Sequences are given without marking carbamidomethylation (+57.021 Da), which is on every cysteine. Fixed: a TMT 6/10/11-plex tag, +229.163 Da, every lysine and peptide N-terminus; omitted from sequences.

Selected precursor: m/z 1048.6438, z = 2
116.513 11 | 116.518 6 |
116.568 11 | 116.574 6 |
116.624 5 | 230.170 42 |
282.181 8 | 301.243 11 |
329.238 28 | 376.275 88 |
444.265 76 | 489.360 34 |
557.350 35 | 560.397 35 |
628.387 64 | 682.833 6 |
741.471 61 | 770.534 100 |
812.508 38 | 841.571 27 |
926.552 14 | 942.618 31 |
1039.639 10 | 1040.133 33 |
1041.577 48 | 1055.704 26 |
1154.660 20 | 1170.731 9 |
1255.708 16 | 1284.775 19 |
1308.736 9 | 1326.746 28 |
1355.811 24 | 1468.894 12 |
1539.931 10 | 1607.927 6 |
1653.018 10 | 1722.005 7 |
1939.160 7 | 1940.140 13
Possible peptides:
* VDLALANDITAPLAIK - 99%
Mods: only the fixed ones
Monoisotopic mass: 2095.2658 Da
Intensity explained: 93%
Bond coverage: 14 of 15
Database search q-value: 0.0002
Protein match: 3-isopropylmalate dehydratase large subunit (leuC, A0A6P1ZH56)
Measured neutral mass: 2095.273 Da
Residues the ladder does not order: P12-L13
Fragment assignments: {"y(1)": 376.28, "y(2)": 489.36, "y(3)": 560.40, "y(5)": 770.53, "y(6)": 841.57, "y(7)": 942.62, "y(8)": 1055.70, "y(9)": 1170.73, "y(10)": 1284.78, "y(11)": 1355.81, "y(12)": 1468.89, "y(13)": 1539.93, "y(14)": 1653.02, "b(1)": 329.24, "b(2)": 444.27, "b(3)": 557.35, "b(4)": 628.39, "b(5)": 741.47, "b(6)": 812.51, "b(7)": 926.55, "b(8)": 1041.58, "b(9)": 1154.66, "b(10)": 1255.71, "b(11)": 1326.75, "b(14)": 1607.93, "b(11)-H2O": 1308.74, "a(1)": 301.24, "parent-H2O++": 1039.64, "parent-NH3++": 1040.13, "int APL": 282.18, "intact tag": 230.17}

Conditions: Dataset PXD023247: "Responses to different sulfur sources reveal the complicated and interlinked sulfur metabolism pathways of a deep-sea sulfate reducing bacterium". Sample source (organism): Oceanidesulfovibrio marinus. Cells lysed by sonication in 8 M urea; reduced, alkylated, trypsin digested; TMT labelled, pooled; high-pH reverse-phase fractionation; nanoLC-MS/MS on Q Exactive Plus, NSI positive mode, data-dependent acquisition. Sample details: run type: fraction series; strain: CS1; material: cells. The proteins were cleaved with trypsin. Acquisition details: instrument Q Exactive Plus, fragmentation HCD.